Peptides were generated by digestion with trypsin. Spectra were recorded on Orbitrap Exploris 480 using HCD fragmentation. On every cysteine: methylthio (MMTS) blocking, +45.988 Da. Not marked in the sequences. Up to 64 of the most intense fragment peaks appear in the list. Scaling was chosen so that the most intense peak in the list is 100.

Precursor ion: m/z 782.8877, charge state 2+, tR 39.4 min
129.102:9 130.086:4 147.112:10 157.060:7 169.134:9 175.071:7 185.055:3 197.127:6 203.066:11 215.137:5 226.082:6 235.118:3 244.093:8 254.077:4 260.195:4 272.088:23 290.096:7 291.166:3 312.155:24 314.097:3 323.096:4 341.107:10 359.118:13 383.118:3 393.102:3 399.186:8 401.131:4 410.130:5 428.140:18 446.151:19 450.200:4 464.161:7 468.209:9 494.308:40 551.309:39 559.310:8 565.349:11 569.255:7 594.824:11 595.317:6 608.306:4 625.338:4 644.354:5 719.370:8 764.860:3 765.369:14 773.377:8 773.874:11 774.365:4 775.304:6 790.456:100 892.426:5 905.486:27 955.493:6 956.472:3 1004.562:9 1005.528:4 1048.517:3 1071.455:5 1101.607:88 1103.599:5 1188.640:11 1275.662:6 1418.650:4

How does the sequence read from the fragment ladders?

With a charge of 2+, the precursor at m/z 782.8877 amounts to 1563.761 Da as a neutral molecule.

y series, reading in from the C-terminus, initial value water plus a proton (19.018):
y1 147.112: +128.094 = K
y2 260.195: +113.083 = L/I
y4 494.308: +234.113 = possibly A + Y, or F + S, or H + P (order not shown)
y5 565.349: +71.041 = A
y7 790.456: +225.107 = possibly P + Q (order not shown)
y8 905.486: +115.030 = D
y9 1004.562: +99.076 = V
y10 1101.607: +97.045 = P
y11 1188.640: +87.033 = S
y12 1275.662: +87.022 = S
What remains between the final y ion and the whole peptide (MH+)? 289.11 = an unresolved gap

Reading the b ions from the N-terminus, with a proton (1.007) as the start:
b2 203.066: +202.059 = possibly A + M, or D + S (order not shown)
b3 290.096: +87.030 = S
b5 464.161: +174.065 = possibly S + S
b(n) 775.304: +311.143 = an unresolved gap
b(n) 1071.455: +296.151 = an unresolved gap
b(n) 1418.650: +347.195 = an unresolved gap
Last b ion to whole peptide (MH+, less water): 128.11 = K

Together the steps give <gap 202.059>SSSPVD<gap 225.107>A<gap 234.113>LK, with each open stretch written as its mass. I and L are not distinguished.

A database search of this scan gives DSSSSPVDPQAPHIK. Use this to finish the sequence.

Gap 202.059 -> DS (202.059)
Gap 225.107 -> PQ (225.111)
Gap 234.113 -> PH (234.112)
The whole peptide comes to 1563.753 Da, against 1563.761 measured.

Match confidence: near certain
Peak assignments: 790.456 y7; 1101.607 y10; 494.308 y4; 551.309 y10++; 905.486 y8; 312.155 internal PVD; 272.088 b3-H2O; 446.151 b5-H2O; 359.118 b4-H2O; 594.824 y11++; 1188.640 y11; 565.349 y5; 203.066 b2; 773.874 p-H2O++; 147.112 y1; 1004.562 y9; 129.102 y1-H2O; 169.134 internal PV-CO; 399.186 internal SPVD; 290.096 b3; 175.071 a2; 464.161 b5; 1275.662 y12; 775.304 b8; 197.127 internal PV; 1071.455 b11; 644.354 internal PQAPHI; 130.086 y1-NH3; 260.195 y2; 774.365 p-NH3++; 608.306 internal PVDPQA; 1418.650 b14; 235.118 internal PH; 185.055 b2-H2O